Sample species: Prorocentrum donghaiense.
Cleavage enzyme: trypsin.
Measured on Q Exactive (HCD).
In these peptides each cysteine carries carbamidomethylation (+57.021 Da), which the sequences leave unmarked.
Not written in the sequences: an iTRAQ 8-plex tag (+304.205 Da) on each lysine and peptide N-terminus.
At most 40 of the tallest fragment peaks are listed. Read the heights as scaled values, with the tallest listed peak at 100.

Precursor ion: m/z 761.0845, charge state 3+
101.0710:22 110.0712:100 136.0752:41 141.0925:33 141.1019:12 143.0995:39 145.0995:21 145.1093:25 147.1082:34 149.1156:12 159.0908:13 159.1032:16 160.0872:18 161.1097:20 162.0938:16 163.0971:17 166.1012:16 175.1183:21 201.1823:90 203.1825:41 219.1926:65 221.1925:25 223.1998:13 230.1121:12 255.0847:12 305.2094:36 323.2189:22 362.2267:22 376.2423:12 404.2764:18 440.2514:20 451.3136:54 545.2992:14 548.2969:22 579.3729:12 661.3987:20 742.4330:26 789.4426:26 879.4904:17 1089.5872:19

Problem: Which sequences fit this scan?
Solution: GWLQTQAIAEHYQK
Confidence: 0.99

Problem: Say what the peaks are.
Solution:
  101.0710 imm(Q)
  110.0712 imm(H)
  136.0752 imm(Y)
  159.0908 imm(W)
  305.2094 cleaved tag
  362.2267 b1
  440.2514 y4++
  451.3136 y1
  579.3729 y2
  661.3987 b3
  742.4330 y3
  789.4426 b4
  879.4904 y4
  1089.5872 b7

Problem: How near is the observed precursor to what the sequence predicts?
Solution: The calculated value is m/z 761.0898, and the resulting error is -7.0 ppm.

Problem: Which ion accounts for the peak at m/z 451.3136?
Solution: mz=451.3136; ion=y1; description=the last residue (K), charge 1+